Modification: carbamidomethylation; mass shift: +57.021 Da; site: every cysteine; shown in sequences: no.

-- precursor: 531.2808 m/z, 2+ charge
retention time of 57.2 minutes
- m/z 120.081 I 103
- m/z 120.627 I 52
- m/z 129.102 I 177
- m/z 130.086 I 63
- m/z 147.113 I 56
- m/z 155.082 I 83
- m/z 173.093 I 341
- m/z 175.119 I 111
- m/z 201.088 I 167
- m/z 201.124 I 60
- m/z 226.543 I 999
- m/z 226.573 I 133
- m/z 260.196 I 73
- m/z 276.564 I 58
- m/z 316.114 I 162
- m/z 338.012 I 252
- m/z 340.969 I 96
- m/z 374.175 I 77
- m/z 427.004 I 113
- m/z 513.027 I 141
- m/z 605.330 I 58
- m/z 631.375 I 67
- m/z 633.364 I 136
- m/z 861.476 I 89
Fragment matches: 147.11 -> y(1) +K | 260.20 -> y(2) +I | 633.36 -> y(5) +MIE | 861.48 -> y(7) +DI | 201.09 -> b(2) +AE | 316.11 -> b(3) +D | 129.10 -> y(1)-H2O | 130.09 -> y(1)-NH3 | 173.09 -> a(2) | 374.18 -> internal MIE
Plausible peptides:
* AEDIMIEIK - 0.99
Modified residues: none
Calculated monoisotopic mass: 1060.5474 Da
Explained intensity: 37%
Bond coverage: 5 of 8
Precursor neutral mass: 1060.547 Da

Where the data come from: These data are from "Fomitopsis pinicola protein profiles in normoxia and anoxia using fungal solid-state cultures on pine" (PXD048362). Species: Fomitopsis pinicola. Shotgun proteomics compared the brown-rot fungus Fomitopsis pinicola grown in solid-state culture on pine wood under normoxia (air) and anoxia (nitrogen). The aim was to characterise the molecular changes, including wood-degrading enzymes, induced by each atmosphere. Proteolysis was carried out with trypsin. MS/MS acquired on Orbitrap Exploris 480.